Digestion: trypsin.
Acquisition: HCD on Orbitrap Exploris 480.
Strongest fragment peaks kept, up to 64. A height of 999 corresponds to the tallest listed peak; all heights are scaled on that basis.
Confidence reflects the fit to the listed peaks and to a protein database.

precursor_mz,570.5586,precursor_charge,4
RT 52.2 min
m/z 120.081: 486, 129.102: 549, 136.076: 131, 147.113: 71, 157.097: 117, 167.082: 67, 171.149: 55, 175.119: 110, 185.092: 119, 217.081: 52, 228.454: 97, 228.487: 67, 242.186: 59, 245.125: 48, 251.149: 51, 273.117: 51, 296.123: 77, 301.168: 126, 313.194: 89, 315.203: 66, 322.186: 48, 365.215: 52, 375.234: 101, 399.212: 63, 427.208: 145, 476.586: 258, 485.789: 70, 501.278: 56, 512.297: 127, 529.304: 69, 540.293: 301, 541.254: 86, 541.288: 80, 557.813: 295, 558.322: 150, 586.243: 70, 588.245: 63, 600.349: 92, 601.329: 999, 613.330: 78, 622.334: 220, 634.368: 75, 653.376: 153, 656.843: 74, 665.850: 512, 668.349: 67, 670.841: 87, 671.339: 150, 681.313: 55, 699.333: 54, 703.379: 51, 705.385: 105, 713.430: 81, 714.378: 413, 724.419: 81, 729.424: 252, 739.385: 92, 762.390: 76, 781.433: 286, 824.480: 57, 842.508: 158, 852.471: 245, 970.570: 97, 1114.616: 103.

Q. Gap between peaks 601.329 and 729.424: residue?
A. Observed difference: 128.095. Matching residue: lysine (K). Residue mass: 128.095.

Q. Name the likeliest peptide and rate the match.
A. FAAHLIAGAPSEGSGALKPELSR (confident, 99%)

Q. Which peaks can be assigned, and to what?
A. y1 +R 175.119, y3 +LS 375.234, y5 +PE 601.329, y5(2+) 301.168, y6 +K 729.424, y6(2+) 365.215, y7 +L 842.508, y9 +GA 970.570, y9(2+) 485.789, y10(2+) +S 529.304, y11 +G 1114.616, y11(2+) 557.813, y12(2+) +E 622.334, y13(2+) +S 665.850, y14(2+) +P 714.378, y14(3+) 476.586, b4 427.208, b5 +L 540.293, b6 +I 653.376, b7 +A 724.419, b8 +G 781.433, b9 +A 852.471, y2-17 245.125, y12-18(2+) 613.330, y13-18(2+) 656.843, a4 399.212, a5 512.297, a9 824.480, internal PS-28 157.097, internal PS-18 167.082, internal PS 185.092, internal SE 217.081, internal LK 242.186, internal HL 251.149, internal GSGA 273.117, internal AHL 322.186, imm. F 120.081

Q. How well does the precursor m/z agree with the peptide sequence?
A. The deviation from the calculated m/z of 570.5590 is -0.7 ppm.

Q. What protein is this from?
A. Nucleolar complex protein 3 homolog (NOC3L, Q8WTT2), residues 707 to 729.